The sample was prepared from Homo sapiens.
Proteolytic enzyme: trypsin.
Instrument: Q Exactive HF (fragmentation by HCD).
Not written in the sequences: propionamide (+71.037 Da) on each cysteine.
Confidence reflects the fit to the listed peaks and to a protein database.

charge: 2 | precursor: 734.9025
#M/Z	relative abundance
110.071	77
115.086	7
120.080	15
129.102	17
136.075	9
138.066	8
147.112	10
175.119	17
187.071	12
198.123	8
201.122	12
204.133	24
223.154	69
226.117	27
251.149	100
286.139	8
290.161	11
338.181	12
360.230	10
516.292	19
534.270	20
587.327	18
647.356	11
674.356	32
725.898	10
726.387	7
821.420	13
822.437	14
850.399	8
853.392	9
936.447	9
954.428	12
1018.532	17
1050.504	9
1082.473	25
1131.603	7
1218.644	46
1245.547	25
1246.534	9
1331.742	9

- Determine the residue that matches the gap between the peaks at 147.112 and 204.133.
  Taking the difference yields 57.021, in agreement with glycine (G), residue mass 57.021.

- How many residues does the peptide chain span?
  Peptide length = 14 residues.

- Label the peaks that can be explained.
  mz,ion
147.11,y1
204.13,y2
534.27,y5
647.36,y6
1018.53,y10
1131.60,y11
1218.64,y12
1331.74,y13
251.15,b2
338.18,b3
822.44,b8
129.10,y1-H2O
223.15,a2
725.90,p-H2O 2+
726.39,p-NH3 2+
201.12,internal LS
110.07,imm. H

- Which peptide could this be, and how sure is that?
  {"HLSLGSVQLCGVGK": 0.99}

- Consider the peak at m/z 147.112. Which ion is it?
  For m/z 147.112, the assignment is y1: the last residue (K), charge 1+.

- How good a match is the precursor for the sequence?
  Calculated m/z: 734.9007; error: +2.5 ppm.